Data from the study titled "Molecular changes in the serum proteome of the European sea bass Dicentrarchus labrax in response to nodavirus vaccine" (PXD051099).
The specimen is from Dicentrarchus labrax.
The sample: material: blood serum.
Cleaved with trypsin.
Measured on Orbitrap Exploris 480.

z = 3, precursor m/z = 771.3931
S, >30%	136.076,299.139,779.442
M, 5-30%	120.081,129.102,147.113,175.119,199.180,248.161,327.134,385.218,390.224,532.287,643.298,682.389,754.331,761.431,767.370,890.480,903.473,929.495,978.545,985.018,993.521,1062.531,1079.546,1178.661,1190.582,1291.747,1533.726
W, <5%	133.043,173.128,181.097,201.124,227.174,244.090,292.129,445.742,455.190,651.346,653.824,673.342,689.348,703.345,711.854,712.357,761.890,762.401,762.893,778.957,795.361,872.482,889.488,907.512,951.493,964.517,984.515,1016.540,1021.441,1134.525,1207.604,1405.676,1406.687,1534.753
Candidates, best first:
* YYQDADHKLSLAQPPSLHTK - confident
PTMs: none
Elemental formula: C104H158N28O32
Monoisotopic mass: 2311.1597 Da
Precursor mass error: -1.0 ppm
Explained intensity: 72%
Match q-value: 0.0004
Observed mass: 2311.157 Da
Stretches of unproven order: D4-D6, H7-K8, S10-L11, P15-L17
Ions assigned: {"y1-H2O": 129.10, "imm Y": 136.08, "y1": 147.11, "int LS-CO": 173.13, "int LS": 201.12, "y2": 248.16, "int YQ": 292.13, "a2": 299.14, "b2": 327.13, "y3": 385.22, "y7++": 390.22, "y8-NH3++": 445.74, "b3": 455.19, "int PPSLH": 532.29, "y6": 682.39, "b12++": 703.35, "y7-H2O": 761.43, "b13++": 767.37, "y14++": 778.96, "y7": 779.44, "y8-H2O": 889.49, "y8-NH3": 890.48, "y8": 907.51, "y17++": 929.50, "y9": 978.55, "y18-H2O++": 984.52, "y18-NH3++": 985.02, "y18++": 993.52, "b8": 1021.44, "b9": 1134.53, "y11": 1178.66, "y12": 1291.75, "b12": 1405.68, "b12 isotope": 1406.69, "b13": 1533.73}